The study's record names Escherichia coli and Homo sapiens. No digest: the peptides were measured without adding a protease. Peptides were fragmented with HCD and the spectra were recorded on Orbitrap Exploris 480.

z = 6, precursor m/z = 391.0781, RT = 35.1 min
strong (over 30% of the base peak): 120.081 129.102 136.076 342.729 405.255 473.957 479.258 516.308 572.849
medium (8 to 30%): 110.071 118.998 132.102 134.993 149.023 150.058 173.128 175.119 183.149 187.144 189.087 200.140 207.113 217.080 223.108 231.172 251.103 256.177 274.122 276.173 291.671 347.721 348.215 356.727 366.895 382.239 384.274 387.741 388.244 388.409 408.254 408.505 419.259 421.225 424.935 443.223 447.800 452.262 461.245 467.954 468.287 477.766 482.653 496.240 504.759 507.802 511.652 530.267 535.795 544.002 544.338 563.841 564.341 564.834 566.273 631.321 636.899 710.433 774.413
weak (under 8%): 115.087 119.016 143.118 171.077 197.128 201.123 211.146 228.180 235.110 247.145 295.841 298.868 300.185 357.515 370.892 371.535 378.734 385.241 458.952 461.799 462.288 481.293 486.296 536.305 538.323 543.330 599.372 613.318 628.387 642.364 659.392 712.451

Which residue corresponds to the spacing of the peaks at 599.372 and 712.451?
They sit 113.079 apart, and that matches leucine or isoleucine (L/I) (residue mass 113.084).

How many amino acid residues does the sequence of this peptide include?
Its length is 19 residues.

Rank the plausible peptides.
RVKTNLPIFKLKESTVRRR
Confidence in the match: 99%
Could also be: none found

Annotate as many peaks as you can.
b2-NH3²⁺ = 120.08, y1 = 175.12, a2 = 228.18, b2 = 256.18, b5-NH3²⁺ = 291.67, b5²⁺ = 300.19, b6-H2O²⁺ = 347.72, b6-NH3²⁺ = 348.22, b6²⁺ = 356.73, y6-H2O²⁺ = 378.73, y9³⁺ = 382.24, b3 = 384.27, y6²⁺ = 387.74, precursor-NH3⁶⁺ = 388.24, precursor-NH3⁶⁺ M+1 = 388.41, b7²⁺ = 405.26, y10³⁺ = 424.94, y7²⁺ = 452.26, b8²⁺ = 461.80, b4-NH3 = 468.29, y11³⁺ = 473.96, y8-NH3²⁺ = 507.80, y12³⁺ = 511.65, y8²⁺ = 516.31, y13³⁺ = 544.00, y13³⁺ M+1 = 544.34, y9-H2O²⁺ = 563.84, y9-NH3²⁺ = 564.34, y9²⁺ = 572.85, b5 = 599.37, y10-NH3²⁺ = 628.39, y10²⁺ = 636.90, y11²⁺ = 710.43, b6 = 712.45

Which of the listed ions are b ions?
b2, b3, b5, b6, b7 and b8.

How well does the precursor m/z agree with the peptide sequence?
Error in ppm: +0.8 (calculated m/z 391.0778).